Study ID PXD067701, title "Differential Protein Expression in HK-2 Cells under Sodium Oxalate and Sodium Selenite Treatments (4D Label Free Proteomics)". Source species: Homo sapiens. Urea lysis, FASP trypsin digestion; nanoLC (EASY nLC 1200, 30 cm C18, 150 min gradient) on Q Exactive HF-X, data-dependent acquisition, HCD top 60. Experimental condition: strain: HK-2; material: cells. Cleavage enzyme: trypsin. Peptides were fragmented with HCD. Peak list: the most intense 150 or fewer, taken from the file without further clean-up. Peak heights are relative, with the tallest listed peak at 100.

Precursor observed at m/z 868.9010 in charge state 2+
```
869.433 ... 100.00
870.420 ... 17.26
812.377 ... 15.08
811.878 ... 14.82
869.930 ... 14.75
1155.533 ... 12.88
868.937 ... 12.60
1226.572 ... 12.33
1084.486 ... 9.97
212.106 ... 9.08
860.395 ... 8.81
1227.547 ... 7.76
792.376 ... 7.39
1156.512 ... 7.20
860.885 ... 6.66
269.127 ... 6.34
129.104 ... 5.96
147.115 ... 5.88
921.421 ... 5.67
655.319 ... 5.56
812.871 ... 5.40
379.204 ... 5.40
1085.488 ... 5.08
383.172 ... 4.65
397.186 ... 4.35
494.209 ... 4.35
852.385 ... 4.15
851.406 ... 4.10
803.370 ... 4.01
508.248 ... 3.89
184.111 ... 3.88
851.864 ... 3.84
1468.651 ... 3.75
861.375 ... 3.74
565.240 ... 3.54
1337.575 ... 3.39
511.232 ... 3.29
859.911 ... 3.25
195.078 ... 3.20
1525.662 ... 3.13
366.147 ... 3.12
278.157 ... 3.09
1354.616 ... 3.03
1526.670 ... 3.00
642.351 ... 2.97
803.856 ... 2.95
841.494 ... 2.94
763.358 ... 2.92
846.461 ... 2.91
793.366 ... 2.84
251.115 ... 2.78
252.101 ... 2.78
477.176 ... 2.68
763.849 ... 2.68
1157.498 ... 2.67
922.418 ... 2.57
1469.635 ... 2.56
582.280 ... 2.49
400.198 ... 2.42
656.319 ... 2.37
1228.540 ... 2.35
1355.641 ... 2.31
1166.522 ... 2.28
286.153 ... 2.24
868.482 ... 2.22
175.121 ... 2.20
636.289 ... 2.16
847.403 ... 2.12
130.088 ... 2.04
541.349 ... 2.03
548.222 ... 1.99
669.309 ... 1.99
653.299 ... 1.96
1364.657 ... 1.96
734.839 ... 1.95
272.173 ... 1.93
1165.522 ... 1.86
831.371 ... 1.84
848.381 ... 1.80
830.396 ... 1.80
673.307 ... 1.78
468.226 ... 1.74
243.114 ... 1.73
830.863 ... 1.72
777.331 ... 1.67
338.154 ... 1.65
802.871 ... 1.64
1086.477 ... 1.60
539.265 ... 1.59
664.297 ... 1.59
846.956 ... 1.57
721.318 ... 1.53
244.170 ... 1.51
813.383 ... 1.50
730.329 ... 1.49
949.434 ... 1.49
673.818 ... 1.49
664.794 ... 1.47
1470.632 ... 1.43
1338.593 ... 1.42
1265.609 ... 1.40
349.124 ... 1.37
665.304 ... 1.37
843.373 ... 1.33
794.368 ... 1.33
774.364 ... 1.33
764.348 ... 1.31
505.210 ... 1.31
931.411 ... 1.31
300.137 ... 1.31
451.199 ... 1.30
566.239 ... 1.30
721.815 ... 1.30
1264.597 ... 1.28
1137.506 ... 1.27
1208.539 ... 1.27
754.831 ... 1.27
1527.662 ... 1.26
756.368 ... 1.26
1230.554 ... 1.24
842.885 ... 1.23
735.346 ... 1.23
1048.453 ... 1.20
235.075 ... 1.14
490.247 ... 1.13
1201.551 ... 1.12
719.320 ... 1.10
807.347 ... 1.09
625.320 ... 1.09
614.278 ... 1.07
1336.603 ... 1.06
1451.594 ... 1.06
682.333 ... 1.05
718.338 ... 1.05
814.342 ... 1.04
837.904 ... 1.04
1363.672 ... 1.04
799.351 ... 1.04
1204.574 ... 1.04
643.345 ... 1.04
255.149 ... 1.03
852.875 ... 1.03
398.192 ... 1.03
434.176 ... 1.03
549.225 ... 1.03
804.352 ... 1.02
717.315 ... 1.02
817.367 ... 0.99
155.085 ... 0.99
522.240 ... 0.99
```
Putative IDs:
1. NPGNQAAYEHFETMK (confidence 99%)
Modified residues: none; Calculated mass: 1735.7624 Da; Matched intensity: 43%; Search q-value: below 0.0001; Protein match: Vinculin (VCL, P18206); Protein positions: 685-699; Precursor neutral mass: 1735.787 Da
Fragment ions:
147.12 y1
278.16 y2
379.20 y3
508.25 y4
655.32 y5
792.38 y6
921.42 y7
1084.49 y8
1155.53 y9
1226.57 y10
1354.62 y11
1468.65 y12
734.84 y12++
1525.66 y13
763.36 y13++
811.88 y14++
212.11 b2
269.13 b3
383.17 b4
511.23 b5
582.28 b6
653.30 b7
730.33 b13++
129.10 y1-H2O
130.09 y1-NH3
490.25 y4-H2O
774.36 y6-H2O
1137.51 y9-H2O
1208.54 y10-H2O
1336.60 y11-H2O
1337.58 y11-NH3
669.31 y11-NH3++
754.83 y13-NH3++
802.87 y14-H2O++
803.37 y14-NH3++
195.08 b2-NH3
251.12 b3-H2O
252.10 b3-NH3
366.15 b4-NH3
494.21 b5-NH3
565.24 b6-NH3
636.29 b7-NH3
799.35 b8-NH3
721.32 b13-H2O++
184.11 a2
860.40 prec-NH3++
155.09 internal PG
397.19 internal PGNQ
468.23 internal PGNQA
539.27 internal PGNQAA
398.19 internal PGNQ iso1
566.24 b6-NH3 iso1
656.32 y5 iso1
721.82 b13-H2O++ iso1
735.35 y12++ iso1
812.38 y14++ iso1
922.42 y7 iso1
1085.49 y8 iso1
1526.67 y13 iso1
1527.66 y13 iso2